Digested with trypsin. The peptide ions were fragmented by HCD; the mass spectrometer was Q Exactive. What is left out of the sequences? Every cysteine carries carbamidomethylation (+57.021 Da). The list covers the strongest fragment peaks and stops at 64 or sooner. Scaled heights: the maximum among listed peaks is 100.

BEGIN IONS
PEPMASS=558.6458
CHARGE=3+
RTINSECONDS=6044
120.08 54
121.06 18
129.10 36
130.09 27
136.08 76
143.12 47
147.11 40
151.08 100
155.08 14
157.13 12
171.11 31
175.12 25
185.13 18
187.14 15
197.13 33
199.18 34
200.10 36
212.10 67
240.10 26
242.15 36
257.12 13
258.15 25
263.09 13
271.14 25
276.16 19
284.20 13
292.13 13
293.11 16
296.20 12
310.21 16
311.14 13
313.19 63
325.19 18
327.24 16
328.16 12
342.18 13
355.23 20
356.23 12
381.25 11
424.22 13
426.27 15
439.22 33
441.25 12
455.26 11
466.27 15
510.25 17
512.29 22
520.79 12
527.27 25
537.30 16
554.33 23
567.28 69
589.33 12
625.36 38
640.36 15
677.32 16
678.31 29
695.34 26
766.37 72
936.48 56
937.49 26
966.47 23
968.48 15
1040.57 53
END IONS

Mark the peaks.
147.11 → y1 +K
276.16 → y2 +E
439.22 → y3 +Y
510.25 → y4 +A
567.28 → y5 +G
695.34 → y6 +Q
766.37 → y7 +A
936.48 → y9 +GI
171.11 → b2 +IG
284.20 → b3 +I
355.23 → b4 +A
426.27 → b5 +A
554.33 → b6 +Q
625.36 → b7 +A
129.10 → y1-H2O
130.09 → y1-NH3
258.15 → y2-H2O
677.32 → y6-H2O
678.31 → y6-NH3
537.30 → b6-NH3
143.12 → a2
327.24 → a4
157.13 → IA-CO internal
185.13 → IA internal
200.10 → AQ internal
242.15 → GIA internal
257.12 → AQG internal
271.14 → AAQ internal
292.13 → GAY internal
293.11 → YE internal
313.19 → QAL internal
328.16 → AQGA internal
342.18 → AAQA internal
136.08 → Y immonium

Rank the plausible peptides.
IGIAAQALGIAQGAYEK (confidence 0.99)

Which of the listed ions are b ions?
b2, b3, b4, b5, b6 and b7.

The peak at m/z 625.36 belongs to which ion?
The ion b7 accounts for m/z 625.36: the first 7 residues (IGIAAQA), charge 1+.